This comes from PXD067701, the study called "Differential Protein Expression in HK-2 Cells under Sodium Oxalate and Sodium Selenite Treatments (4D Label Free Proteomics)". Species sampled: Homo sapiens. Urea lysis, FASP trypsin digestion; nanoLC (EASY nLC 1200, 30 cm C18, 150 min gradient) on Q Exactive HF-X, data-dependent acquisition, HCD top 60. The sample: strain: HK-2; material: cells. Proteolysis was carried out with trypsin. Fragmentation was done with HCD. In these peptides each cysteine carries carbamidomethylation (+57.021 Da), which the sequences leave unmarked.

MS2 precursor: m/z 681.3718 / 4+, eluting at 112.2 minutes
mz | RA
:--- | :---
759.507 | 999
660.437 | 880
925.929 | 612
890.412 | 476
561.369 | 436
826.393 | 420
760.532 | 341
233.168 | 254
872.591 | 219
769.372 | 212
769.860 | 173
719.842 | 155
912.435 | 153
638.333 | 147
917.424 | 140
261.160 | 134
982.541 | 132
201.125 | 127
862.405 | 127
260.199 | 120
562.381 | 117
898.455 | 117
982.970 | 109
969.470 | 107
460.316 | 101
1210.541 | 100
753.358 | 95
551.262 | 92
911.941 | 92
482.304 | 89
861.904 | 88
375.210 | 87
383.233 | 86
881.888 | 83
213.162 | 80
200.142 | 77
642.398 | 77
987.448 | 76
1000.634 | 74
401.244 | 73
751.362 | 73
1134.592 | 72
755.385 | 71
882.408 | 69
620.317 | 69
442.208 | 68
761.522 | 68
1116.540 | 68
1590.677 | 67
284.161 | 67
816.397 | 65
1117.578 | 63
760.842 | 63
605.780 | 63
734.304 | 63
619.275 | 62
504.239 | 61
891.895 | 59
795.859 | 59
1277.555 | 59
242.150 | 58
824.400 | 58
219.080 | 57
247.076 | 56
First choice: FLNEDDKPHNPMVNAGAIVVTSLIK, probability 0.99
Modifications: none; Chemical formula: C121H196N32O37S; Precursor mass error: +15.4 ppm; Order not fixed by the main ion series: F1-L2, P8-N10, P11-M12, S22-L23, I24-K25
Fragment ions:
| m/z | ion |
|---|---|
| 260.20 | y2 |
| 460.32 | y4 |
| 561.37 | y5 |
| 660.44 | y6 |
| 759.51 | y7 |
| 872.59 | y8 |
| 1000.63 | y10 |
| 261.16 | b2 |
| 375.21 | b3 |
| 504.24 | b4 |
| 619.28 | b5 |
| 734.30 | b6 |
| 862.41 | b7 |
| 1210.54 | b10 |
| 605.78 | b10++ |
| 719.84 | b12++ |
| 769.37 | b13++ |
| 826.39 | b14++ |
| 551.26 | b14+++ |
| 861.90 | b15++ |
| 890.41 | b16++ |
| 925.93 | b17++ |
| 760.84 | b13-NH3++ |
| 881.89 | b16-NH3++ |
| 917.42 | b17-NH3++ |
| 233.17 | a2 |
| 201.13 | int. VT |
| 213.16 | int. IV |
| 242.15 | int. GAI |
| 401.24 | int. VTSL |